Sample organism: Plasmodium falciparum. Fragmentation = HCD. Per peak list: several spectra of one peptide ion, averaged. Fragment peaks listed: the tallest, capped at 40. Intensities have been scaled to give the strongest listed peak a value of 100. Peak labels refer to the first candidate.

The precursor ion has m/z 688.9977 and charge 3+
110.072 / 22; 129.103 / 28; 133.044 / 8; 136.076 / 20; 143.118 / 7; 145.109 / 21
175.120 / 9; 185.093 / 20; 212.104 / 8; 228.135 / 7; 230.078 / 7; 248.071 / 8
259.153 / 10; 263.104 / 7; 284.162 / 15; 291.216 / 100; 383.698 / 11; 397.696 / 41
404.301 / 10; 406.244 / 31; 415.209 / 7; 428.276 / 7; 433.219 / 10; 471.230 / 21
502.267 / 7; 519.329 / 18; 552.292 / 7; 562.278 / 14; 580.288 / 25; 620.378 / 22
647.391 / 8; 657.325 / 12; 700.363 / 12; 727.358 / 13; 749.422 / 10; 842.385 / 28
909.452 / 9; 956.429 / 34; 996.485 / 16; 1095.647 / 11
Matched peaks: 291.216 = y(1)+ +K[+144.1021], 406.244 = y(2)+ +D, 519.329 = y(3)+ +L, 620.378 = y(4)+ +T, 749.422 = y(5)+ +E, 909.452 = y(6)+ +C[+57.0215], 996.485 = y(7)+ +S, 259.153 = b(1)+ +[+144.1021]-N, 433.219 = b(3)+ +SS, 580.288 = b(4)+ +F, 727.358 = b(5)+ +F, 842.385 = b(6)+ +D, 956.429 = b(7)+ +N, 415.209 = b(3)-H2O+, 562.278 = b(4)-H2O+, 552.292 = a(4)+, 228.135 = int(NI), 230.078 = int(DN), 248.071 = int(SC[+57.0215]), 263.104 = int(FD), 133.044 = immonium C(cam), 145.109 = cleaved tag
Likeliest peptide: [+144.1021]-NSSFFDNISC[+57.0215]ETLDK[+144.1021] (confidence 99%)
Chemical formula: C83[13C]6H137N21[15N]2O31S | Explained intensity: 60% | Cleavages seen: 13 of 14